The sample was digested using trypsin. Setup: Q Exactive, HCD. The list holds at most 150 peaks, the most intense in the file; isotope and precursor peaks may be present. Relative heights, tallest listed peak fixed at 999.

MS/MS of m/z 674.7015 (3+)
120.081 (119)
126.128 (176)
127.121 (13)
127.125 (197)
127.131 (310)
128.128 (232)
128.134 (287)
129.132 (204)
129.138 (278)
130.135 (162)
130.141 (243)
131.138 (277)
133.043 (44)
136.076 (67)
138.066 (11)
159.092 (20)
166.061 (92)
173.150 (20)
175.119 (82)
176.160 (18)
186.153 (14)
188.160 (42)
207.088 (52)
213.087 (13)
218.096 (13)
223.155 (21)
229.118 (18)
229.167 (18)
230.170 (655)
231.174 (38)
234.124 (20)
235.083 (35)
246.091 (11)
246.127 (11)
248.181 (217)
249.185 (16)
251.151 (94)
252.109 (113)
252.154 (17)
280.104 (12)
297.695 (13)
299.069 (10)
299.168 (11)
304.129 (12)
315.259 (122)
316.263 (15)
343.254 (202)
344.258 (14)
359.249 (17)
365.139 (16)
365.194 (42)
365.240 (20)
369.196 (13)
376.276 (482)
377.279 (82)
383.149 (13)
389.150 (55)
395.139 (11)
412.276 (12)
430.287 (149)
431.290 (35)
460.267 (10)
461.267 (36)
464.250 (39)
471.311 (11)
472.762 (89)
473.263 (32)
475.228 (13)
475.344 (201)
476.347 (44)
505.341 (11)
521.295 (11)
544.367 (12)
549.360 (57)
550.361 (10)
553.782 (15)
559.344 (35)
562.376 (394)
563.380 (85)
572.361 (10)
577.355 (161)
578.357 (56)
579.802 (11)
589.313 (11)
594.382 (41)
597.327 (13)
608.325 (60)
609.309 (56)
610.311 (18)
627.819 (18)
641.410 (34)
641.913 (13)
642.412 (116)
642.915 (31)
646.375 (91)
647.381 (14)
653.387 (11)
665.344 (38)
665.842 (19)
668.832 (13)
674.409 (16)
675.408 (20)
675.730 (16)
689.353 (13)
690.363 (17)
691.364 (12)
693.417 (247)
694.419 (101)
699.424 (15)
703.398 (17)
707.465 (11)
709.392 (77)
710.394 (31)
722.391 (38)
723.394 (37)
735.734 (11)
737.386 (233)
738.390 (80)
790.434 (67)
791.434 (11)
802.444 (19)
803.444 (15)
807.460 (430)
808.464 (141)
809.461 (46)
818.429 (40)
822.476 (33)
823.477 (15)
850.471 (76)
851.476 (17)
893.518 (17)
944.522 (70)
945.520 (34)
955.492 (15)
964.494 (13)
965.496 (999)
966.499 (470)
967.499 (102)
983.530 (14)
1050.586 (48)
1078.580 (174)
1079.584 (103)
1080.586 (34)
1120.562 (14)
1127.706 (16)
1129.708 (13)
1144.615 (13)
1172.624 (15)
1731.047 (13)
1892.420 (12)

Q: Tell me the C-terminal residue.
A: Lysine, symbol K.

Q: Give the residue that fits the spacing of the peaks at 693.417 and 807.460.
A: The interval measures 114.043 and matches asparagine (N), residue mass 114.043.

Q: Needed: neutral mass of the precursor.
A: 2021.083 Da, found by subtracting 1.00728 from the m/z and multiplying the difference by 3.

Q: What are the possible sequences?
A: [+229.1629]-ISFC[+57.0215]LDIHNMSVK[+229.1629] 99%

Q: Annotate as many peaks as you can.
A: [(120.08, "imm. F"), (126.13, "tag reporter"), (127.12, "tag reporter"), (127.13, "tag reporter"), (127.13, "tag reporter"), (128.13, "tag reporter"), (128.13, "tag reporter"), (129.13, "tag reporter"), (129.14, "tag reporter"), (130.14, "tag reporter"), (130.14, "tag reporter"), (131.14, "tag reporter"), (133.04, "imm. C(cam)"), (218.10, "NM-CO internal"), (223.16, "IH-CO internal"), (229.12, "LD internal"), (230.17, "tag ion"), (231.17, "tag ion isotope"), (246.09, "NM internal"), (251.15, "IH internal"), (252.11, "HN internal"), (252.15, "IH internal isotope"), (315.26, "a1+"), (316.26, "a1+ isotope"), (343.25, "b1+"), (344.26, "b1+ isotope"), (359.25, "y1-NH3+"), (365.19, "IHN internal"), (376.28, "y1+"), (377.28, "y1+ isotope"), (383.15, "HNM internal"), (389.15, "C[+57.0215]LD internal"), (395.14, "SFC[+57.0215] internal"), (412.28, "b2-H2O+"), (430.29, "b2+"), (431.29, "b2+ isotope"), (464.25, "y6-NH3++"), (472.76, "y6++"), (473.26, "y6++ isotope"), (475.34, "y2+"), (476.35, "y2+ isotope"), (544.37, "y3-H2O+"), (549.36, "a3+"), (550.36, "a3+ isotope"), (559.34, "b3-H2O+"), (562.38, "y3+"), (563.38, "y3+ isotope"), (577.36, "b3+"), (578.36, "b3+ isotope"), (608.33, "b8++"), (665.34, "b9++"), (665.84, "b9++ isotope"), (675.41, "y4-H2O+"), (693.42, "y4+"), (694.42, "y4+ isotope"), (709.39, "a4+"), (710.39, "a4+ isotope"), (737.39, "b4+"), (738.39, "b4+ isotope"), (790.43, "y5-NH3+"), (791.43, "y5-NH3+ isotope"), (807.46, "y5+"), (808.46, "y5+ isotope"), (809.46, "y5+ 2nd isotope"), (822.48, "a5+"), (823.48, "a5+ isotope"), (850.47, "b5+"), (851.48, "b5+ isotope"), (944.52, "y6+"), (945.52, "y6+ isotope"), (965.50, "b6+"), (966.50, "b6+ isotope"), (967.50, "b6+ 2nd isotope"), (1050.59, "a7+"), (1078.58, "b7+"), (1079.58, "b7+ isotope"), (1080.59, "b7+ 2nd isotope"), (1172.62, "y8+")]

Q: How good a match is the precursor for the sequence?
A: The calculated m/z comes out at 674.7021, for an error of -0.8 ppm.